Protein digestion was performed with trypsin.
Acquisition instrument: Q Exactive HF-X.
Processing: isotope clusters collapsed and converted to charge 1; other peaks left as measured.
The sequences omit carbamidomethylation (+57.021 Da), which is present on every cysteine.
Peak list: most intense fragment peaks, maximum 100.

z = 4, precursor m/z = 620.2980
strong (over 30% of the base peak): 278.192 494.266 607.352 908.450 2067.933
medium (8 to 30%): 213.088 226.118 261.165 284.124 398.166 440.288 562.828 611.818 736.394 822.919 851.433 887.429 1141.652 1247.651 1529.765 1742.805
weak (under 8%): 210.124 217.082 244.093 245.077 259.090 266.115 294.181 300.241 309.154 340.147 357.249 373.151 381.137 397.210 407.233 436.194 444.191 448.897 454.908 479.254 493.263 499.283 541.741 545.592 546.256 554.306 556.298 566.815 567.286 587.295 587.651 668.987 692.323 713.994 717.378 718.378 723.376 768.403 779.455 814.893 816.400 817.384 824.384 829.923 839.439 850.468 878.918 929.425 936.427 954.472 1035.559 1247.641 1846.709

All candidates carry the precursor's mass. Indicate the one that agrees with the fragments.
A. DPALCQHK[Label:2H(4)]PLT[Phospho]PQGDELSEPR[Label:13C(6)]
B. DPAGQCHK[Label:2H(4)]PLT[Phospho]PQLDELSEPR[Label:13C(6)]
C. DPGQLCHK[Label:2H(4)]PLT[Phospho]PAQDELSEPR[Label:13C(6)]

A: DPALCQHK[Label:2H(4)]PLT[Phospho]PQGDELSEPR[Label:13C(6)]. Matching b and y ions: 14 for A, 10 for B and 10 for C.

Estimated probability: 99%
Annotated peaks: b2 (213.088) | int. SE (217.082) | int. PQ (226.118) | int. DE (245.077) | y2-NH3 (261.165) | b3-H2O (266.115) | y2 (278.192) | b3 (284.124) | b4 (397.210) | int. PQGD (398.166) | y3 (407.233) | y4 (494.266) | y10 2+ (567.286) | y5 (607.352) | y6-H2O (718.378) | y6 (736.394) | b15-H3PO4 2+ (822.919) | y7 (851.433) | b16-H3PO4 2+ (887.429) | y8 (908.450) | b16 2+ (936.427) | b8 (954.472) | b11-H3PO4 (1247.651) | b14-H3PO4 (1529.765) | b15 (1742.805)